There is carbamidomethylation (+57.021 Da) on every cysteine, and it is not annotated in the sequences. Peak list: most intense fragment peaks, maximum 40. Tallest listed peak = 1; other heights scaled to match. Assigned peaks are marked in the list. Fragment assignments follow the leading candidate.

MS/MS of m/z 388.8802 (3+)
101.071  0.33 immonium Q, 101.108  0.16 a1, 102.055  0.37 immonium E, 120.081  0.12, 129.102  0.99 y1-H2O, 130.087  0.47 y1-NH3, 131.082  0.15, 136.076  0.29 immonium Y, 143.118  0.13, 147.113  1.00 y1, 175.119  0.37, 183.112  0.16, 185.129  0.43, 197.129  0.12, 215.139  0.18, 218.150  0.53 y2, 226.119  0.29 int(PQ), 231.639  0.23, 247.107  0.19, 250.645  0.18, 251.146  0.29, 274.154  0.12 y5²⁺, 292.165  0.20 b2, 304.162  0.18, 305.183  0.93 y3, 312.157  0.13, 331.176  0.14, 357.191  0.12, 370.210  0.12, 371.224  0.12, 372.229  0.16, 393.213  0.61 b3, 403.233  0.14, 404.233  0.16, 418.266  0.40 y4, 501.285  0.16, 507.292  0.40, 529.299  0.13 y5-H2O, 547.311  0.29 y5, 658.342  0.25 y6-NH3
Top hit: KYTPQEISAK (confidence 99%)
Mods: none
Elemental formula: C52H85N13O17
Calculated monoisotopic mass: 1163.6186 Da
Mass error: +0.1 ppm
Backbone bonds with an ion: 7 of 9
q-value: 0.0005

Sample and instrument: The proteins underwent trypsin digestion. Measured on Q Exactive HF (HCD).